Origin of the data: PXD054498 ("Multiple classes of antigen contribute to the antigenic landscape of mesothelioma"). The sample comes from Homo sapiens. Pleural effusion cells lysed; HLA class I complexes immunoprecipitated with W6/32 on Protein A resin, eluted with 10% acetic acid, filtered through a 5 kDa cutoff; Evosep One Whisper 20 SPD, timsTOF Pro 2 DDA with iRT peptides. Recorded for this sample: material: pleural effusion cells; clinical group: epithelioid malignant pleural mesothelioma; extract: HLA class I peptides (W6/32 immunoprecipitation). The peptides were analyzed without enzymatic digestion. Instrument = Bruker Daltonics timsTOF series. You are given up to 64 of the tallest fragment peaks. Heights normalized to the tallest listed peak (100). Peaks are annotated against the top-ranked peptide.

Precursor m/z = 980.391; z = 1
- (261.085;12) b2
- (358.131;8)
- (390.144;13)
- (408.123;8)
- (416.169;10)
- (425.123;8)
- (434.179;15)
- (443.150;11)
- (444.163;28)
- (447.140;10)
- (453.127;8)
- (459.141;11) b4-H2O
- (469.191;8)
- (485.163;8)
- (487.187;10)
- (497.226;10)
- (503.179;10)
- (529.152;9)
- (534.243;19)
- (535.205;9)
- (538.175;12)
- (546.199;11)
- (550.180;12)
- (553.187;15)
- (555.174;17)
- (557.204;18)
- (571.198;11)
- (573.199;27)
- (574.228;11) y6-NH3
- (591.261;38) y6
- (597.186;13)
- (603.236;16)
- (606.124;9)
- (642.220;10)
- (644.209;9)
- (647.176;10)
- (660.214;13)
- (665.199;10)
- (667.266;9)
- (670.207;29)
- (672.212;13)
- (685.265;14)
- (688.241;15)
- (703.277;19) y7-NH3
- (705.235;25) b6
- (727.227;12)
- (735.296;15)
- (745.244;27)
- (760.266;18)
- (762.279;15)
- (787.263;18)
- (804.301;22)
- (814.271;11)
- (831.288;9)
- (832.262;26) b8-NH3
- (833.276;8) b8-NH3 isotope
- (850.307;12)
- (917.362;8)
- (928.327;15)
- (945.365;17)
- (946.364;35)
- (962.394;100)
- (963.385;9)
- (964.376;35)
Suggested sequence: MEESNNGSL
ID confidence: firm
Molecular formula: C37H61N11O18S; Calculated mass: 979.3917 Da; Bonds covered: 3 of 8; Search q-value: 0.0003